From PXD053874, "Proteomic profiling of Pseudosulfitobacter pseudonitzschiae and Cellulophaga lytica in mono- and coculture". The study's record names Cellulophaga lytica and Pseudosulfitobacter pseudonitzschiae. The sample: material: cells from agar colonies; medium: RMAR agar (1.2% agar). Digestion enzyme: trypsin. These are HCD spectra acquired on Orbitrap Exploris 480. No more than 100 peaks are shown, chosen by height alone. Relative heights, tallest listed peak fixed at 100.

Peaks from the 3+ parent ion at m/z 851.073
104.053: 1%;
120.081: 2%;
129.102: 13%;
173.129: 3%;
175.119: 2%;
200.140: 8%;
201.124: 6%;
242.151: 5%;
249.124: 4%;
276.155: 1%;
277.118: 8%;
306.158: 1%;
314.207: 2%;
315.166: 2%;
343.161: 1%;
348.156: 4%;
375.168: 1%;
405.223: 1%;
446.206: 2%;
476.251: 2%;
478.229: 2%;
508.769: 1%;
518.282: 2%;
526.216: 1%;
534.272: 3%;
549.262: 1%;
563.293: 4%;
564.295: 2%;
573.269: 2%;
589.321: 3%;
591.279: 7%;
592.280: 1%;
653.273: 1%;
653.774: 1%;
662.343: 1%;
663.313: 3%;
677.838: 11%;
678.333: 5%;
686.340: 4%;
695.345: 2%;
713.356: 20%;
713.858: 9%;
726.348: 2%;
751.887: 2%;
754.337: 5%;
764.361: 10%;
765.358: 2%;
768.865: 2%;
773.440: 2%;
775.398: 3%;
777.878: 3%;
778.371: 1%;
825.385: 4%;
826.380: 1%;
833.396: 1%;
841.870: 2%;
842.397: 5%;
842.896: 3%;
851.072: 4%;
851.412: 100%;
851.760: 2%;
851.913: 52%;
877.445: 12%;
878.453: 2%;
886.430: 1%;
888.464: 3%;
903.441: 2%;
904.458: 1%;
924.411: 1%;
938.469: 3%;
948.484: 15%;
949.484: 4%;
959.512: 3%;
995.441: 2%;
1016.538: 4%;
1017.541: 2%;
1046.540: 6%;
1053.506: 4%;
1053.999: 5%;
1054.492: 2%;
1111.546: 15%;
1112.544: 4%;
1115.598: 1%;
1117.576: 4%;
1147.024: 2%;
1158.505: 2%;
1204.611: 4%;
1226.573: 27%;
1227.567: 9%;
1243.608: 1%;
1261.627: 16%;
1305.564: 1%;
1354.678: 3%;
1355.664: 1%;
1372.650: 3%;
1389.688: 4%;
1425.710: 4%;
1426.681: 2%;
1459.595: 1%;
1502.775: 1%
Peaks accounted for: y7 775.398 | y8 903.441 | y9 1016.538 | y9^2 508.769 | y10 1115.598 | y19^2 1053.506 | b3 375.168 | b4 446.206 | b12 1305.564 | b12^2 653.273 | y1-18 129.102 | y8-17 886.430 | immonium M 104.053 | immonium F 120.081 | b12^2 iso1 653.774 | y9 iso1 1017.541 | y19^2 iso1 1053.999 | y19^2 iso2 1054.492
Sequences that fit:
* MKDAPEQAGDFDMVLQNAEGEKK	0.90
Modifications: none
Theoretical neutral mass: 2550.1730 Da
Matched intensity: 9%
Cleavages seen: 7 of 22
From protein: Oxidoreductase domain protein (Celly_3276, F0RF76)
Position in protein: 244-266
Protein's organism: Cellulophaga lytica
Measured neutral mass: 2550.197 Da